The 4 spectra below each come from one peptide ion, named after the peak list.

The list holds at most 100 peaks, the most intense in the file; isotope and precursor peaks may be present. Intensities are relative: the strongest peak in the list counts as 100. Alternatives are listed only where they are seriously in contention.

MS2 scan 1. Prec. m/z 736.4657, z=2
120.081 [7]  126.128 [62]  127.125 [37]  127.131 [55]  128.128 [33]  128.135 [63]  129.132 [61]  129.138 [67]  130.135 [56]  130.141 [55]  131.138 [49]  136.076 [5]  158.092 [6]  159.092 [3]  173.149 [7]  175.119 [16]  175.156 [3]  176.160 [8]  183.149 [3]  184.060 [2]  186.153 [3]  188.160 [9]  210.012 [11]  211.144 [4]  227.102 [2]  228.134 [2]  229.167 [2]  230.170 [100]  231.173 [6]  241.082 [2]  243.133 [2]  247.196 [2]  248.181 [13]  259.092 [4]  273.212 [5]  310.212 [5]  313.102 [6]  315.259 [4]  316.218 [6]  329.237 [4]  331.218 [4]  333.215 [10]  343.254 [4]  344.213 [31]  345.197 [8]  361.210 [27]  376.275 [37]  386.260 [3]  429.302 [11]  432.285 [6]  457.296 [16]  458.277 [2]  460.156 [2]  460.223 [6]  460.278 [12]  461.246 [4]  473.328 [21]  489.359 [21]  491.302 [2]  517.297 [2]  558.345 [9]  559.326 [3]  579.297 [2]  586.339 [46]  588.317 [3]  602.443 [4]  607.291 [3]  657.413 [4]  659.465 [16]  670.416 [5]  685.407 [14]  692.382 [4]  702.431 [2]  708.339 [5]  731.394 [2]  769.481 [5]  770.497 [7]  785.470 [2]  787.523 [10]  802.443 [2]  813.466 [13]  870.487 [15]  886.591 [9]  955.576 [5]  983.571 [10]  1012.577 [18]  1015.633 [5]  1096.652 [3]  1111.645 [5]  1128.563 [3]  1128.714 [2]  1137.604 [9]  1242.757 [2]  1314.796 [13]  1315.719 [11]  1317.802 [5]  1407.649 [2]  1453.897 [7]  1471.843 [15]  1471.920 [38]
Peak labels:
376.275	y1 +K[TMT6plex]
489.359	y2 +L
602.443	y3 +I
659.465	y4 +G
787.523	y5 +Q
886.591	y6 +V
1015.633	y7 +E
1128.714	y8 +L
344.213	b1 +[TMT6plex]-N
457.296	b2 +L
586.339	b3 +E
685.407	b4 +V
813.466	b5 +Q
870.487	b6 +G
983.571	b7 +I
1096.652	b8 +L
770.497	y5-NH3
316.218	a1
429.302	a2
558.345	a3
657.413	a4
785.470	a5
955.576	a7
1471.920	prec
230.170	cleaved tag
126.128	tag reporter
127.125	tag reporter
127.131	tag reporter
128.128	tag reporter
128.135	tag reporter
129.132	tag reporter
129.138	tag reporter
130.135	tag reporter
130.141	tag reporter
131.138	tag reporter
231.173	cleaved tag M+1
ID: [TMT6plex]-NLEVQGILK[TMT6plex], confident, 99%
PTMs: a TMT 6/10/11-plex tag on the N-terminus and a TMT 6/10/11-plex tag on K9
Share of listed intensity explained: 72%
Bonds covered: 8 of 8
Precursor neutral mass: 1470.917 Da
Order taken from the database: none

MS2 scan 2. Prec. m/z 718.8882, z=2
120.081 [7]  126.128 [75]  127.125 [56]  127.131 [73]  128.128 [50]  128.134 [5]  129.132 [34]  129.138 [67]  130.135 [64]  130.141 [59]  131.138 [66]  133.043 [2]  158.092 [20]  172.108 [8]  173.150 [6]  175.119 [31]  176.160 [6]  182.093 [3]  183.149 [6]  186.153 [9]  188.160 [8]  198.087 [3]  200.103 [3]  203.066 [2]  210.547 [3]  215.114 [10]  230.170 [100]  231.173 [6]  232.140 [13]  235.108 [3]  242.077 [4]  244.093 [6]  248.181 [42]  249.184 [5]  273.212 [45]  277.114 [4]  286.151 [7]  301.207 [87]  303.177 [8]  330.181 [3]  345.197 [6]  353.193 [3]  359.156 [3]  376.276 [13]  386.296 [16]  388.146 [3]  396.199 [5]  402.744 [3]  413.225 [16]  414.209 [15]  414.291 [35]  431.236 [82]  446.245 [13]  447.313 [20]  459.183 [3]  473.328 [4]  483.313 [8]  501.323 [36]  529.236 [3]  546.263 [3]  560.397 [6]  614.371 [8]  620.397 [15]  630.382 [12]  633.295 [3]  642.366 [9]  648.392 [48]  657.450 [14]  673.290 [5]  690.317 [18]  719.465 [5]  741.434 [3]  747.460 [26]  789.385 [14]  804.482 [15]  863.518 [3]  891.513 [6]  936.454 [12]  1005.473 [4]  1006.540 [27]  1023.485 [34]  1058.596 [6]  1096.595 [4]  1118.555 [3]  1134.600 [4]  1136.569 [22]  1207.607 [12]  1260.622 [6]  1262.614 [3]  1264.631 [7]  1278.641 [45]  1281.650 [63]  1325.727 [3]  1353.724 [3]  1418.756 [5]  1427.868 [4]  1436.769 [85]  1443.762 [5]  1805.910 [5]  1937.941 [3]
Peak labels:
175.119	y1 +R
232.140	y2 +G
303.177	y3 +A
431.236	y4 +Q
546.263	y5 +D
633.295	y6 +S
690.317	y7 +G
789.385	y8 +V
936.454	y9 +F
1023.485	y10 +S
1136.569	y11 +I
301.207	b1 +[TMT6plex]-A
414.291	b2 +I
501.323	b3 +S
648.392	b4 +F
747.460	b5 +V
804.482	b6 +G
891.513	b7 +S
1006.540	b8 +D
1134.600	b9 +Q
158.092	y1-NH3
215.114	y2-NH3
286.151	y3-NH3
413.225	y4-H2O
414.209	y4-NH3
529.236	y5-NH3
673.290	y7-NH3
1005.473	y10-H2O
1118.555	y11-H2O
483.313	b3-H2O
630.382	b4-H2O
273.212	a1
386.296	a2
473.328	a3
620.397	a4
719.465	a5
863.518	a7
1436.769	prec
172.108	int(QA-CO)
200.103	int(QA)
203.066	int(SD)
235.108	int(SF)
244.093	int(DQ)
359.156	int(VGSD)
388.146	int(GSDQ)
120.081	Imm-F
230.170	cleaved tag
126.128	tag reporter
127.125	tag reporter
127.131	tag reporter
128.128	tag reporter
128.134	tag reporter
129.132	tag reporter
129.138	tag reporter
130.135	tag reporter
130.141	tag reporter
131.138	tag reporter
231.173	cleaved tag M+1
ID: [TMT6plex]-AISFVGSDQAGR, confident, 99%
PTMs: a TMT 6/10/11-plex tag on the N-terminus
Share of listed intensity explained: 80%
Bonds covered: 11 of 11
Precursor neutral mass: 1435.762 Da
Order taken from the database: none

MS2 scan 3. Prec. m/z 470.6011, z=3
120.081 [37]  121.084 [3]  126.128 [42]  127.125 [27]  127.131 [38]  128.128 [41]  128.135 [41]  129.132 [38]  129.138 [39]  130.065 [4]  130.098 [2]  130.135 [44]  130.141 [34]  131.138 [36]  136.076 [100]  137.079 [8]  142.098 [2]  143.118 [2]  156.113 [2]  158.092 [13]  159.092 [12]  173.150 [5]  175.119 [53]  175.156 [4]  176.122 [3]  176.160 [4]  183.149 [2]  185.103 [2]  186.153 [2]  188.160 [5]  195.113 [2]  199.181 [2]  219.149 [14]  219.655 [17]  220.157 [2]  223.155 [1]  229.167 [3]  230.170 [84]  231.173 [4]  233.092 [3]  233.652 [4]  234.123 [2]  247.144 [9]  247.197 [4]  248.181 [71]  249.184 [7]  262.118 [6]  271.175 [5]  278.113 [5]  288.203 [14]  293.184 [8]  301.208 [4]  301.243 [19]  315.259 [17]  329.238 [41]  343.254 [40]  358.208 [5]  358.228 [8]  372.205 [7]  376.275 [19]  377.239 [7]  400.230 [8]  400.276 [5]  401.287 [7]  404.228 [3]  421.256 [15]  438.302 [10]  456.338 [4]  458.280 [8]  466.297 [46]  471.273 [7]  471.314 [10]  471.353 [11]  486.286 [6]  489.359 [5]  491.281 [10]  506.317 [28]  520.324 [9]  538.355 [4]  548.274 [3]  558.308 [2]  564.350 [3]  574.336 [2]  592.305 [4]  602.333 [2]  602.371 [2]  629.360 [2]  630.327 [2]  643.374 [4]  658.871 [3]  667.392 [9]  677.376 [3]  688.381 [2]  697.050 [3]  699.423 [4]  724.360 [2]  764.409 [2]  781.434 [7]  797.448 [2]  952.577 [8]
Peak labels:
175.119	y1 +R
421.256	y3 +FV
520.324	y4 +V
667.392	y5 +F
781.434	y6 +N
329.238	b1 +[TMT6plex]-V
466.297	b2 +H
233.652	b2++
629.360	b3 +Y
372.205	b4++ +N
158.092	y1-NH3
404.228	y3-NH3
764.409	y6-NH3
301.243	a1
438.302	a2
219.149	int(FV-CO)
234.123	int(NF-CO)
247.144	int(FV)
262.118	int(NF)
278.113	int(YN)
120.081	Imm-F
136.076	Imm-Y
230.170	cleaved tag
126.128	tag reporter
127.125	tag reporter
127.131	tag reporter
128.128	tag reporter
128.135	tag reporter
129.132	tag reporter
129.138	tag reporter
130.135	tag reporter
130.141	tag reporter
131.138	tag reporter
121.084	Imm-F M+1
137.079	Imm-Y M+1
176.122	y1 M+1
231.173	cleaved tag M+1
ID: [TMT6plex]-VHYNFVFVR, fairly confident, 90%
PTMs: a TMT 6/10/11-plex tag on the N-terminus
Share of listed intensity explained: 67%
Bonds covered: 7 of 8
Precursor neutral mass: 1408.781 Da
Order taken from the database: F7-V8

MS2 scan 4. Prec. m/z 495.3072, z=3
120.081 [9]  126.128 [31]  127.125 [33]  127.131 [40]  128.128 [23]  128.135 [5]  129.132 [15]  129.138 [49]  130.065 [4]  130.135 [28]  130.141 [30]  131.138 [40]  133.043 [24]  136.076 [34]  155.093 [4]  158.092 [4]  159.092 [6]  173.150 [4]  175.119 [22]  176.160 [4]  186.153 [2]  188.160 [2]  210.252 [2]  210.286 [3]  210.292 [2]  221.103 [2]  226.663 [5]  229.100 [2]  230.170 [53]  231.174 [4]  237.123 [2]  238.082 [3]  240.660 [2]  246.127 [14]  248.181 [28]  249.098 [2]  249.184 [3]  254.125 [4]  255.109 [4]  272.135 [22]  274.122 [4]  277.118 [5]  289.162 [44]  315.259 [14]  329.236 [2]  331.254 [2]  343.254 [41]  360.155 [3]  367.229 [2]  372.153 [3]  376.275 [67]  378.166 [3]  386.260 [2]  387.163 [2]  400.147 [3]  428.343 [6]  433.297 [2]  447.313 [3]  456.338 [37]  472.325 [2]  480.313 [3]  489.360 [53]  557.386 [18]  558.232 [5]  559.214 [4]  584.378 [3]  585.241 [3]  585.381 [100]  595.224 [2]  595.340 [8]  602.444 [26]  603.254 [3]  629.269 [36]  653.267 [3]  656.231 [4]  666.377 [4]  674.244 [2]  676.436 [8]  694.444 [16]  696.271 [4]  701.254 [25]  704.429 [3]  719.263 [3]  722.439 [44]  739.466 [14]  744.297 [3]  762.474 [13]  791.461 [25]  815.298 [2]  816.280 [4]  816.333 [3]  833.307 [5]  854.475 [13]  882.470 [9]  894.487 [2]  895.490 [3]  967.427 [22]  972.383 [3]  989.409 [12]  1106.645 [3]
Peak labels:
376.275	y1 +K[TMT6plex]
489.360	y2 +I
602.444	y3 +L
762.474	y4 +C[Carbamidomethyl]
343.254	b1 +[TMT6plex]-L
456.338	b2 +I
585.381	b3 +E
722.439	b4 +H
882.470	b5 +C[Carbamidomethyl]
704.429	b4-H2O
315.259	a1
428.343	a2
557.386	a3
694.444	a4
854.475	a5
246.127	int(C[Carbamidomethyl]L-CO)
274.122	int(C[Carbamidomethyl]L)
133.043	Imm-C(cam)
230.170	cleaved tag
126.128	tag reporter
127.125	tag reporter
127.131	tag reporter
128.128	tag reporter
128.135	tag reporter
129.132	tag reporter
129.138	tag reporter
130.135	tag reporter
130.141	tag reporter
131.138	tag reporter
231.174	cleaved tag M+1
ID: [TMT6plex]-LIEHC[Carbamidomethyl]LIK[TMT6plex], fairly confident, 95%
PTMs: a TMT 6/10/11-plex tag on the N-terminus, carbamidomethylation on C5 and a TMT 6/10/11-plex tag on K8
Share of listed intensity explained: 64%
Bonds covered: 7 of 7
Precursor neutral mass: 1482.900 Da
Order taken from the database: none

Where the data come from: Sample conditions: organism: Eulimnogammarus cyaneus; material: whole body; mixed conditions: heat shock (24.6 °C, 24 h), control 6 °C before and after exposition, pooled reference. Cleaved with trypsin. MS used: Q Exactive. Multiply charged fragments may be listed at their singly charged m/z, since the data were charge-deconvoluted.